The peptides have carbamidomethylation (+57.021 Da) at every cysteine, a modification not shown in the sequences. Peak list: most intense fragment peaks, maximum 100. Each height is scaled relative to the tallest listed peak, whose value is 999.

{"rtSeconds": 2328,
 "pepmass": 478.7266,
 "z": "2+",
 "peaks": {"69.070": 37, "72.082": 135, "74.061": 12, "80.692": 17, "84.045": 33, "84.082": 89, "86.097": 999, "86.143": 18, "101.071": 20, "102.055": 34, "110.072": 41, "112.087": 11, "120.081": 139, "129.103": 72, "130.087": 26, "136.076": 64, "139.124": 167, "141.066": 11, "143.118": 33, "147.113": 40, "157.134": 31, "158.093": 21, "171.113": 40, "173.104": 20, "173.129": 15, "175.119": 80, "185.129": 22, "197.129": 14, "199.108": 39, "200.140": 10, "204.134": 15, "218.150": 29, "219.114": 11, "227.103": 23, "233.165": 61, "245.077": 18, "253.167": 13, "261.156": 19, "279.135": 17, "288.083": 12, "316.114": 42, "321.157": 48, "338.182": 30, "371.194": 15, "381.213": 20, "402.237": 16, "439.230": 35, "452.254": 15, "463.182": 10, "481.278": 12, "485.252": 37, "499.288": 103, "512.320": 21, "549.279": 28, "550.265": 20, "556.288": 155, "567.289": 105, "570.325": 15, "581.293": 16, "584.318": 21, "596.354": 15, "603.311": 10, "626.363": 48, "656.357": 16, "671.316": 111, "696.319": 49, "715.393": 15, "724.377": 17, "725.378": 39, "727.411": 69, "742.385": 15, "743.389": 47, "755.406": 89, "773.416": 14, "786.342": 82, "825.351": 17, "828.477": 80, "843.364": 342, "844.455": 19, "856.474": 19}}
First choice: IGDN(deam)AFYR
Match confidence: 99%
Chemical formula: C43H61N11O14
Calculated mass: 955.4399 Da
Mass error: -1.4 ppm
Share of listed intensity explained: 51%
Bond coverage: 7 of 7
Neutral mass: 955.439 Da
Order not fixed by the main ion series: none
Peak annotations:
y1: 175.119
y2: 338.182
y3: 485.252
y4: 556.288
y5: 671.316
y6: 786.342
y7: 843.364
b2: 171.113
y1-NH3: 158.093
y2-NH3: 321.157
y7-H2O: 825.351
a2: 143.118
internal-AF: 219.114
internal-GDN(deam): 288.083
immonium L/I: 86.097
immonium R-NH3: 112.087
immonium F: 120.081
immonium Y: 136.076

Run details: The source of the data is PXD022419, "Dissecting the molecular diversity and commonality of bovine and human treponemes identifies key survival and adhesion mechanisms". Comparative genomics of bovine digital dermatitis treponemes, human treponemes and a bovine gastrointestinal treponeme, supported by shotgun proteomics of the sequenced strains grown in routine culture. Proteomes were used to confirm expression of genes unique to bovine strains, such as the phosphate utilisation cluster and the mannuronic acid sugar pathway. Conditions of this sample: organism: Treponema phagedenis; material: cell pellet. Proteins were digested with trypsin. Data were collected on Q Exactive.